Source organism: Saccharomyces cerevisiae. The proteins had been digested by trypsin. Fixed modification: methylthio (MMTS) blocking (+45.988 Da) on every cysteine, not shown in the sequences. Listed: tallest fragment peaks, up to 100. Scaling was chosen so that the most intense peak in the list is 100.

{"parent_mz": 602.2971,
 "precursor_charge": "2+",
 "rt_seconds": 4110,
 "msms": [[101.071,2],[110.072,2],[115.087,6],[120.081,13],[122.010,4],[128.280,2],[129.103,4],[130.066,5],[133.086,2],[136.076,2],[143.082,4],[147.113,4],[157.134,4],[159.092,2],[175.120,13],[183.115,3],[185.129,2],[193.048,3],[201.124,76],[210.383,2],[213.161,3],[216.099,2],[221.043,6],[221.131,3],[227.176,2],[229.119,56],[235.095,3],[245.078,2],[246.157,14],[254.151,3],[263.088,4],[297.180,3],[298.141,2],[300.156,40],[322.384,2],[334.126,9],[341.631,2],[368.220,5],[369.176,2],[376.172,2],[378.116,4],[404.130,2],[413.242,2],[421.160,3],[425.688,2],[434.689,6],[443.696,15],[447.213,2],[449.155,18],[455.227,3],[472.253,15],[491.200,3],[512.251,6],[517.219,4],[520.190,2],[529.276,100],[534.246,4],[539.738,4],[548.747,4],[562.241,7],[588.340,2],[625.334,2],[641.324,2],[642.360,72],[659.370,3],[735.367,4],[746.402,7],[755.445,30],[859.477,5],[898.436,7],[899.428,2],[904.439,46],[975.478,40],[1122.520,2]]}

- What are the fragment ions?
  y1 +R: 175.120
y2 +A: 246.157
y4 +PE: 472.253
y5 +G: 529.276
y6 +L: 642.360
y7 +L: 755.445
y8 +C: 904.439
y9 +A: 975.478
b2 +DL: 229.119
b3 +A: 300.156
b4 +C: 449.155
b5 +L: 562.241
y4-NH3: 455.227
y5-NH3: 512.251
y6-NH3: 625.334
a2: 201.124
a4: 421.160
a5: 534.246
internal-LA-CO: 157.134
internal-LA: 185.129
internal-AC-CO: 193.048
internal-AC: 221.043
internal-LL: 227.176
internal-CL-CO: 235.095
internal-CL: 263.088
internal-PEA: 298.141
internal-LAC: 334.126
internal-CLL: 376.172
internal-LACL: 447.213

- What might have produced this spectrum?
  DLACLLGPEAR
Match confidence: 99%

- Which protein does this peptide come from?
  Protein adenylyltransferase SelO, mitochondrial (FMP40, Q08968), residues 392 to 402.

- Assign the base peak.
  m/z 529.276 corresponds to y5, i.e. the last 5 residues (GPEAR), charge 1+.

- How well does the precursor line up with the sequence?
  The mass error is +0.7 ppm, as the calculated m/z is 602.2967.